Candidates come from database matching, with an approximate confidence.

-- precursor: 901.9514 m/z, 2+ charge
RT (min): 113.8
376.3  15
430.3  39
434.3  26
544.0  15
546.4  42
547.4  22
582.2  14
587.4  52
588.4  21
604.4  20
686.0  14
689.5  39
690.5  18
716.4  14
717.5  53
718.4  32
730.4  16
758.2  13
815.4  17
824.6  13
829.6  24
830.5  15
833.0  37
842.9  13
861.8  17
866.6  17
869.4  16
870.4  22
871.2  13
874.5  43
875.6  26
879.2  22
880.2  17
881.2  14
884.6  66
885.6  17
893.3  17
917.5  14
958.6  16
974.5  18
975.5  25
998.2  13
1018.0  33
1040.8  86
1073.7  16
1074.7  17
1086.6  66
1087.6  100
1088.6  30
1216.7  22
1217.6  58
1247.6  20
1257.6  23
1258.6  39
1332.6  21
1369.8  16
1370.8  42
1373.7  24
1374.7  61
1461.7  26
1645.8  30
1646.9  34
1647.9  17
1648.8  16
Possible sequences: {"[TMT6plex]-LEDEEEVNADLAAR": "99%"}
Molecular formula: C72[13C]4H124N19[15N]O30
Calculated mass: 1801.8897 Da
Precursor error: -0.8 ppm
Share of listed intensity explained: 25%
Cleavages seen: 7 of 13
From protein: Myosin-7B (Myh7b, A2AQP0)
Species: Mus musculus
Marked peaks:
376.3  15 (none)
430.3  39 (y4)
434.3  26 (none)
544.0  15 (none)
546.4  42 (none)
547.4  22 (none)
582.2  14 (none)
587.4  52 (b3)
588.4  21 (b3 isotope)
604.4  20 (none)
686.0  14 (none)
689.5  39 (none)
690.5  18 (none)
716.4  14 (b4)
717.5  53 (none)
718.4  32 (none)
730.4  16 (y7)
758.2  13 (none)
815.4  17 (none)
824.6  13 (none)
829.6  24 (y8)
830.5  15 (y8 isotope)
833.0  37 (none)
842.9  13 (none)
861.8  17 (none)
866.6  17 (none)
869.4  16 (none)
870.4  22 (none)
871.2  13 (none)
874.5  43 (none)
875.6  26 (none)
879.2  22 (none)
880.2  17 (none)
881.2  14 (none)
884.6  66 (none)
885.6  17 (none)
893.3  17 (none)
917.5  14 (none)
958.6  16 (y9)
974.5  18 (b6)
975.5  25 (none)
998.2  13 (none)
1018.0  33 (none)
1040.8  86 (none)
1073.7  16 (b7)
1074.7  17 (none)
1086.6  66 (none)
1087.6  100 (y10)
1088.6  30 (y10 isotope)
1216.7  22 (y11)
1217.6  58 (none)
1247.6  20 (none)
1257.6  23 (none)
1258.6  39 (b9)
1332.6  21 (none)
1369.8  16 (none)
1370.8  42 (none)
1373.7  24 (b10)
1374.7  61 (none)
1461.7  26 (none)
1645.8  30 (none)
1646.9  34 (none)
1647.9  17 (none)
1648.8  16 (none)

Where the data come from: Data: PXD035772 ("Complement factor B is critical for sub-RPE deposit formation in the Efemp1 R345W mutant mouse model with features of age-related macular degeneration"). This one is from Mus musculus. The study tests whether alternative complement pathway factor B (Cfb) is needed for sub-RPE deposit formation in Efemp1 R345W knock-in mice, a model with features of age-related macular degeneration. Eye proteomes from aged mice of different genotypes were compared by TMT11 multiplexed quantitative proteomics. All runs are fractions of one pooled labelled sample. Digestion was done with trypsin. Acquired on Orbitrap Fusion Lumos with CID. Fragment tolerance: 0.5 m/z.